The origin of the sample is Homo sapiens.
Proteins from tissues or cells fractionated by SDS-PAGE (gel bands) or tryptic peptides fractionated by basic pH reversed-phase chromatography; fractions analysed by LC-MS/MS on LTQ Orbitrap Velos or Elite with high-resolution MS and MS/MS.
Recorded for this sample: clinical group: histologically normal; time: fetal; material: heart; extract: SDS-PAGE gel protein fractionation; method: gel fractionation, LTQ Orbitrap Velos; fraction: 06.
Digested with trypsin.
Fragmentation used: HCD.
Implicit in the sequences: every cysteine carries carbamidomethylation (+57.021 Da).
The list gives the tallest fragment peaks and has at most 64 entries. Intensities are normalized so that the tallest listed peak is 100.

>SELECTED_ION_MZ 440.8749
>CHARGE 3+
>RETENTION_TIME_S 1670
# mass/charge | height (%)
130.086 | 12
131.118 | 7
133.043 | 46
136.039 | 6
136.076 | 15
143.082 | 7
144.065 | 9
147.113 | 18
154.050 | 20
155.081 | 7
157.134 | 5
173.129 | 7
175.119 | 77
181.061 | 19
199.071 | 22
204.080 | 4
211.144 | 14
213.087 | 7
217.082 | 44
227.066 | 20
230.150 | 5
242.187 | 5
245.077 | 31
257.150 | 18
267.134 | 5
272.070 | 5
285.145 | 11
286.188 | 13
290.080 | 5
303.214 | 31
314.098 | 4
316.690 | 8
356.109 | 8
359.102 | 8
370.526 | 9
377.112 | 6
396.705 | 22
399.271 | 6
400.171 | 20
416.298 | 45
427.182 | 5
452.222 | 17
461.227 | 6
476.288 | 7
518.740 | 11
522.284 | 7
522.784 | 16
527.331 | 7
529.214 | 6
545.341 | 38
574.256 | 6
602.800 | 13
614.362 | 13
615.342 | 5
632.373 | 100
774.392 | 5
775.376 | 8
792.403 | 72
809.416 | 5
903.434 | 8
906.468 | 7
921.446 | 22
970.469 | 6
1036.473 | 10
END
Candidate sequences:
* [+42.0106]-LEDECSELKR: 0.99
Formula: C53H89N15O22S; Calculated monoisotopic mass: 1319.6027 Da; Mass error: +0.1 ppm; Source protein: Myosin-7 (MYH7, P12883); Protein's organism: Homo sapiens; Precursor neutral mass: 1319.603 Da
Peaks accounted for:
ion	m/z
C(cam) immonium	133.043
y1	175.119
int. SE-H2O	199.071
int. SE	217.082
int. ED-H2O	227.066
int. LK	242.187
int. ED	245.077
a2	257.150
b2-H2O	267.134
int. EC-H2O	272.070
b2	285.145
y2-NH3	286.188
int. EC	290.080
y2	303.214
y5(2+)	316.690
int. ECS-H2O	359.102
int. ECS	377.112
y6(2+)	396.705
y3-NH3	399.271
b3	400.171
y3	416.298
y7-H2O(2+)	452.222
y7(2+)	461.227
y8(2+)	518.740
y4-H2O	527.331
b4	529.214
y4	545.341
y9-H2O(2+)	574.256
y5-H2O	614.362
y5-NH3	615.342
y5	632.373
y6-H2O	774.392
y6-NH3	775.376
y6	792.403
y7-H2O	903.434
y7	921.446
y8	1036.473